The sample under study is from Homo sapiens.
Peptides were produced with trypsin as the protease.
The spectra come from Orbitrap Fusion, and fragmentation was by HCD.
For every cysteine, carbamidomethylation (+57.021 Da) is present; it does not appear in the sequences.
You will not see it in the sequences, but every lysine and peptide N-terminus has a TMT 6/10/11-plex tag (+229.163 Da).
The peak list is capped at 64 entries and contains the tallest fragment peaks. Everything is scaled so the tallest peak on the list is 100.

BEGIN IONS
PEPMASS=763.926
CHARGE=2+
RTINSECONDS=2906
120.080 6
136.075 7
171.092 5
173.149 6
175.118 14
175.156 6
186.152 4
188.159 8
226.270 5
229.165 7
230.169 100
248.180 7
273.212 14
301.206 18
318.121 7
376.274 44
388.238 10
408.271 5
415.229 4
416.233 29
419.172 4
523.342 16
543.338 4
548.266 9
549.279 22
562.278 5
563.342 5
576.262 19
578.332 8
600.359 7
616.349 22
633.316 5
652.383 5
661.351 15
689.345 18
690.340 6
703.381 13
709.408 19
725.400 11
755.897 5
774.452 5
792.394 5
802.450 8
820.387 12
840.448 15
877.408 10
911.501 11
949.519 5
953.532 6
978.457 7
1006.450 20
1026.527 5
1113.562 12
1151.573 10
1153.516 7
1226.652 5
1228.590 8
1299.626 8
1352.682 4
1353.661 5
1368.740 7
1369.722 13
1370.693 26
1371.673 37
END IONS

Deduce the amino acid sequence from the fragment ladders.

The precursor appears at m/z 763.926 with charge 2+; its neutral mass is 1525.837 Da.

y-ion series, C-terminus onward, starting at 19.018 (water plus a proton):
y1 376.274: +357.256 = K(+229.16)
y3 578.332: +202.058 = a gap that could be A + M, or D + S
y4 725.400: +147.068 = F
y6 911.501: +186.101 = a gap that could be S + V
y7 1026.527: +115.026 = D
y9 1226.652: +200.125 = a gap that could be L/I + S, or T + V
Last y -> MH+ (whole peptide): 300.19 = A with the terminal +229.16

b ladder, read from the N-terminal end, beginning with a proton (1.007):
b1 301.206: +300.199 = A with the terminal +229.16
b2 388.238: +87.032 = S
b4 616.349: +228.111 = a gap that could be D + L/I, or E + V, or M + P
b5 703.381: +87.032 = S
b6 802.450: +99.069 = V
b7 949.519: +147.069 = F
b9 1151.573: +202.054 = a gap that could be D + S
From the last b ion to the whole peptide (MH+ - H2O): 357.26 = K(+229.16)

b 388.238 plus y 1026.527 differs from the neutral mass plus two protons by 113.09 = L/I

Partial sequence: ASLDSVF(202.054 Da)K. Mass does not tell L from I, so L stands for either.

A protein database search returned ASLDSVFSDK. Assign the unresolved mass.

The gap of 202.054 is SD, calculated 202.059.
Its calculated mass is 1525.839 Da, and the precursor gives 1525.837.

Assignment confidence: 0.99
Matched peaks: 376.274: y1; 578.332: y3; 725.400: y4; 911.501: y6; 1026.527: y7; 1226.652: y9; 301.206: b1; 388.238: b2; 616.349: b4; 703.381: b5; 802.450: b6; 949.519: b7; 1151.573: b9; 273.212: a1; 774.452: a6; 120.080: Imm-F; 230.169: intact tag